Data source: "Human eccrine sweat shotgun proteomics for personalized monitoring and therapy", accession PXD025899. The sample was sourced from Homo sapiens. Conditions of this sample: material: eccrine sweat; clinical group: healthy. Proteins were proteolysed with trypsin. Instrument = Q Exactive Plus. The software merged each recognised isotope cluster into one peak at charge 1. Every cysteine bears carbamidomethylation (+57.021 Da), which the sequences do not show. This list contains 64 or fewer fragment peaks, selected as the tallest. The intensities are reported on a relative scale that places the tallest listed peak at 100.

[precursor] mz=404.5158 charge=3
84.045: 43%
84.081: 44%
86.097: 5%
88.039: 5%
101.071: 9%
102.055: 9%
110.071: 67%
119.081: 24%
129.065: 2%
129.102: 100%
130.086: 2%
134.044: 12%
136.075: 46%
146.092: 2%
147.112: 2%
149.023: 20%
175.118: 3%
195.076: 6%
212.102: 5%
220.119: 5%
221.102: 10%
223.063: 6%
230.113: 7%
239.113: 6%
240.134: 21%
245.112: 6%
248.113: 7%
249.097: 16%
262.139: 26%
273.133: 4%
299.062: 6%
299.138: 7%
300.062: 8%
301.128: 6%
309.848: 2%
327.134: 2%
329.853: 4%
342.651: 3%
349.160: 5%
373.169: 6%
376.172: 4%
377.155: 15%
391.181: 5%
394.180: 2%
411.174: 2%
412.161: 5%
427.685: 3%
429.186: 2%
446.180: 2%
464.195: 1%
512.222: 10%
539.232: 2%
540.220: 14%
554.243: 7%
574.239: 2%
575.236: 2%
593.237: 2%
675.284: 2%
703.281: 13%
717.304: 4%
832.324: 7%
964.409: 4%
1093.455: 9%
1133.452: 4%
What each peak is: y1 at 134.044, y2 at 262.139, y3 at 391.181, y4 at 554.243, y5 at 717.304, y6 2+ at 427.685, b2 at 230.113, y2-NH3 at 245.112, y3-H2O at 373.169, y7-H2O at 964.409, y8-NH3 at 1093.455, b2-H2O at 212.102, b4-H2O 2+ at 239.113, QQH internal at 394.180, QHY internal at 429.186, HYY internal at 464.195, HYYE internal at 593.237, E-H2O immonium at 84.045, K-NH3 immonium at 84.081, D immonium at 88.039, Q immonium at 101.071, E immonium at 102.055, H immonium at 110.071, Y immonium at 136.075
Proposed peptide: TQQHYYEKD, 99%
Chemical formula: C53H74N14O19
Calculated monoisotopic mass: 1210.5255 Da
Precursor mass error: +0.1 ppm
Bonds covered: 7 of 8
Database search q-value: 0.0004
Precursor neutral mass: 1210.526 Da